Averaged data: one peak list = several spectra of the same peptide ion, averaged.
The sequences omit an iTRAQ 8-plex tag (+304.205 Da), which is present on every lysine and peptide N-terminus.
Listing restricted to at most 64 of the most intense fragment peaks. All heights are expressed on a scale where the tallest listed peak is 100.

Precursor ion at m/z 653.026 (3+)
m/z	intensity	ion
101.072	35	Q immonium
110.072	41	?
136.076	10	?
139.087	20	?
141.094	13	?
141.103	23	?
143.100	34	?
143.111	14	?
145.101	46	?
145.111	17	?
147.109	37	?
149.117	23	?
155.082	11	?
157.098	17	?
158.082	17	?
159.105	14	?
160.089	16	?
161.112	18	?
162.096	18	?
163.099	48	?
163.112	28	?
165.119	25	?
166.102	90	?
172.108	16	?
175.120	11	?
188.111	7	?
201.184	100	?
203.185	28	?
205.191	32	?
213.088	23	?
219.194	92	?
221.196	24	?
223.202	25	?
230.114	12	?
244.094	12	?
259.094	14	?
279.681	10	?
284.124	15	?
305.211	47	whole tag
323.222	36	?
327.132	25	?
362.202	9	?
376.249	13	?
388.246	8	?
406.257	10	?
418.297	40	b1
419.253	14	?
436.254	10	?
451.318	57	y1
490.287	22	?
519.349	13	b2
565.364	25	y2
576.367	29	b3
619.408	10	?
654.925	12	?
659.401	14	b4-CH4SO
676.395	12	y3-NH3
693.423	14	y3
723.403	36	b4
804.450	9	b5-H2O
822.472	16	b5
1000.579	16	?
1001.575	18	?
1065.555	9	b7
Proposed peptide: LTGM[Oxidation]VQDAQQNK
How sure: very strong, 99%
Modified residues: oxidation on M4; Matched intensity: 23%; Cleavages seen: 9 of 11; Protein: Glycerophosphodiester phosphodiesterase, periplasmic (glpQ, P09394); Stretches of unproven order: Q6-D7, A8-Q9

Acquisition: Origin (species): Escherichia coli. Spectra were acquired by HCD fragmentation.